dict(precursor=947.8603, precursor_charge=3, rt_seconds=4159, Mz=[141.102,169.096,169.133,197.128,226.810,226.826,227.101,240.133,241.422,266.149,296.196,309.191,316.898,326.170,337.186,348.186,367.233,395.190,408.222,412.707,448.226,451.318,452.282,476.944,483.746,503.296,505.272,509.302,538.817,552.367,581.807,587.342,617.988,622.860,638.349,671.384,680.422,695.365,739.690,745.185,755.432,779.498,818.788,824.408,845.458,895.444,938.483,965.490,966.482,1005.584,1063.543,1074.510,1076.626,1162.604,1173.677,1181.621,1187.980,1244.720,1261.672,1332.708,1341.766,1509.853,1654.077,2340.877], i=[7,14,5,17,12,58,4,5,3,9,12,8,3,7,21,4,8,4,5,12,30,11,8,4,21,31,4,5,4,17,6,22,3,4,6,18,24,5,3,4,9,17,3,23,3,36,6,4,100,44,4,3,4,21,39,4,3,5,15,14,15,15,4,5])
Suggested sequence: (tmtpro)-FGQ(deam)GEAAPVVAPAPAPAPEVQTK(tmtpro)
Probability: 99%
Alternative assignments: none
Monoisotopic mass: 2840.5569 Da
Error: +0.7 ppm
Share of listed intensity explained: 76%
Cleavages seen: 20 of 22
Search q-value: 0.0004
Neutral mass: 2840.559 Da
Residues whose order the peaks leave open: P12-A13, P18-E19
Annotated peaks: y(1) (451.318), y(2) (552.367), y(3) (680.422), y(4) (779.498), y(6) (1005.584), y(6)++ (503.296), y(7) (1076.626), y(7)++ (538.817), y(8) (1173.677), y(8)++ (587.342), y(9) (1244.720), y(9)++ (622.860), y(10) (1341.766), y(10)++ (671.384), y(12) (1509.853), y(12)++ (755.432), b(1) (452.282), b(2) (509.302), b(3) (638.349), b(4) (695.365), b(5) (824.408), b(6) (895.444), b(7) (966.482), b(8) (1063.543), b(9) (1162.604), b(10) (1261.672), b(11) (1332.708), a(7) (938.483), AP-CO internal (141.102), AP internal (169.096), PV-CO internal (169.133), PV internal (197.128), PE internal (227.101), AAP internal (240.133), PAP internal (266.149), PVV internal (296.196), PEV internal (326.170), APAP internal (337.186), APVV internal (367.233), PAPE internal (395.190), PAPAPA internal (505.272)

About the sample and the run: Proteins were cut into peptides with trypsin. Instrument of acquisition: Orbitrap Fusion Lumos.